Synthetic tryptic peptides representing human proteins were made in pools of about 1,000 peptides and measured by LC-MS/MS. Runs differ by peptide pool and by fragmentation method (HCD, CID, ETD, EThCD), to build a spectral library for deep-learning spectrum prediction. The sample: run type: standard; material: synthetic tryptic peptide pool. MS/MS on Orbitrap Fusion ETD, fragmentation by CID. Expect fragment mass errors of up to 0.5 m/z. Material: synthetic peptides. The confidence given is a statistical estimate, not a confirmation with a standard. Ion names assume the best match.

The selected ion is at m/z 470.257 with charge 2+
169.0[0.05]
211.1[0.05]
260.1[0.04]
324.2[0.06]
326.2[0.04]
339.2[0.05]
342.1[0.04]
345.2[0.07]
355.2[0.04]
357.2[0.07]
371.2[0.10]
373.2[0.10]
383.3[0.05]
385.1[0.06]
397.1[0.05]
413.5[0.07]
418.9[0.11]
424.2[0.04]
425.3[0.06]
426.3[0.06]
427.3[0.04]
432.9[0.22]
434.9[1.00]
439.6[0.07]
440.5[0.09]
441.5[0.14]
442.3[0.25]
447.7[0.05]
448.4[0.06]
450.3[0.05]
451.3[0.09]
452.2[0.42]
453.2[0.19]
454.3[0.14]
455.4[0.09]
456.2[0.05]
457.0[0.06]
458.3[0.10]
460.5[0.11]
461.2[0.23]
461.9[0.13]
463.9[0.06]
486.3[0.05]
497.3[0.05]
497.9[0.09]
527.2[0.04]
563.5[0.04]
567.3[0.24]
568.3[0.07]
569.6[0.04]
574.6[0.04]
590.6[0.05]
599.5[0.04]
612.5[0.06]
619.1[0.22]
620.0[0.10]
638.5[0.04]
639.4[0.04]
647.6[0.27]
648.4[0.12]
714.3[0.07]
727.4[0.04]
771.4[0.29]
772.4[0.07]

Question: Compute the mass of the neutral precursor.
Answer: 938.499 Da; that is (m/z − 1.00728) times 2.

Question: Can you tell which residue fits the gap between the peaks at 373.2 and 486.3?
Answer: The spacing comes out at 113.1. That corresponds to leucine or isoleucine (L/I), residue mass 113.1.

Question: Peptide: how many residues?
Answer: Peptide length = 9 residues.

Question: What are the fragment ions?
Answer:
- 326.2: y3 +LHG
- 567.3: y5 +LQ
- 714.3: y6 +F
- 771.4: y7 +G
- 434.9: y8^2+ +P
- 169.0: b2 +AP
- 373.2: b4 +GF
- 486.3: b5 +L
- 727.4: b7 +QL
- 432.9: b8^2+ +H
- 355.2: b4-H2O
- 458.3: a5
- 461.2: p-H2O^2+
- 568.3: y5 iso1
- 772.4: y7 iso1

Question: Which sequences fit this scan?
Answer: APGFLQLHG (very strong, 99%)

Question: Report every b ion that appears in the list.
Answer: b2, b4, b5, b7 and b8.

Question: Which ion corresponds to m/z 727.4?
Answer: Identity of m/z 727.4: b7 - the first 7 residues (APGFLQL), charge 1+.

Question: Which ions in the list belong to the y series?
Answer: y3, y5, y6, y7 and y8.